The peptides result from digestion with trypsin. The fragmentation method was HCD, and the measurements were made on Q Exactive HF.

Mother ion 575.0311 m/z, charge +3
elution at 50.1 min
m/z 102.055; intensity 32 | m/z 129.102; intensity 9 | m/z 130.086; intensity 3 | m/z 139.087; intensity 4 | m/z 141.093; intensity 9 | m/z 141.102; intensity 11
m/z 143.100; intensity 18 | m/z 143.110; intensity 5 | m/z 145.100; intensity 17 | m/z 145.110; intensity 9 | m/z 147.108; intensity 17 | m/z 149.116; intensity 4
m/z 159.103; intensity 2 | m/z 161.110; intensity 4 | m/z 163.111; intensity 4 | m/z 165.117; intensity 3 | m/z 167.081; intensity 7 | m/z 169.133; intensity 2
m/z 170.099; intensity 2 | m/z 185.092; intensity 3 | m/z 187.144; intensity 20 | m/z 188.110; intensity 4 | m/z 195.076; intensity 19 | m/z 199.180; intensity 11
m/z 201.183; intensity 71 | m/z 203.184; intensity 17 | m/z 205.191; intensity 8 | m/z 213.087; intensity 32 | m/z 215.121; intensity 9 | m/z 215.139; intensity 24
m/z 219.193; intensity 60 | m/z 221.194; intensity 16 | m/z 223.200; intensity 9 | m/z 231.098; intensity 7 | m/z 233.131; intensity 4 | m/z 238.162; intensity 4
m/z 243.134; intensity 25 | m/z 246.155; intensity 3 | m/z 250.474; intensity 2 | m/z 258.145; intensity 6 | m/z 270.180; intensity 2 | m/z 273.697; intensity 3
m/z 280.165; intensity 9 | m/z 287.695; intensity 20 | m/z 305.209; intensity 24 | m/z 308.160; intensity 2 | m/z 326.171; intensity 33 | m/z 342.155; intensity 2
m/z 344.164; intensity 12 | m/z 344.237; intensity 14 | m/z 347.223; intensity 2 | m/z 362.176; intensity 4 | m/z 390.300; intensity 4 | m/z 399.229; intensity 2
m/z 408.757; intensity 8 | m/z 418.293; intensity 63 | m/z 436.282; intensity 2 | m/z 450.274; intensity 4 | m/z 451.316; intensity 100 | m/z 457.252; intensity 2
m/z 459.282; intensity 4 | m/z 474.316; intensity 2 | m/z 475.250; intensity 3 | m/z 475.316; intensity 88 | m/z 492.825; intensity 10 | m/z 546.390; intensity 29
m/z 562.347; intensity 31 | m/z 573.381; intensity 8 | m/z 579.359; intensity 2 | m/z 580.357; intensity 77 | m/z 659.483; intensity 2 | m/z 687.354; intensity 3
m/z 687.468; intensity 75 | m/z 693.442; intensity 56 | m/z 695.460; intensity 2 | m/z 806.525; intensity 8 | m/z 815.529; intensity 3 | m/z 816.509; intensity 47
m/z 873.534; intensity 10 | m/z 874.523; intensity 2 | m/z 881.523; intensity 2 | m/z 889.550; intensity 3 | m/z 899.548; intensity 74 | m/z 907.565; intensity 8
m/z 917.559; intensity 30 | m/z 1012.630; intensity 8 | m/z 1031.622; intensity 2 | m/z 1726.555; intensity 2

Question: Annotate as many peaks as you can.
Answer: [(451.316, "y1 +K(itraq8)"), (580.357, "y2 +E"), (693.442, "y3 +L"), (347.223, "y3 2+"), (806.525, "y4 +L"), (907.565, "y5 +T"), (418.293, "b1 +(itraq8)-I"), (475.316, "b2 +G"), (687.468, "b4 +VI"), (816.509, "b5 +E"), (917.559, "b6 +T"), (562.347, "y2-H2O"), (899.548, "b6-H2O"), (1012.630, "b7-H2O"), (390.300, "a1"), (546.390, "a3"), (187.144, "int TL-CO"), (213.087, "int ET-H2O"), (215.139, "int TL"), (231.098, "int ET"), (243.134, "int IE"), (270.180, "int GVI"), (102.055, "imm(E)"), (305.209, "cleaved tag")]

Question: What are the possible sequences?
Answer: (itraq8)-IGVIETLLEK(itraq8), probability 99%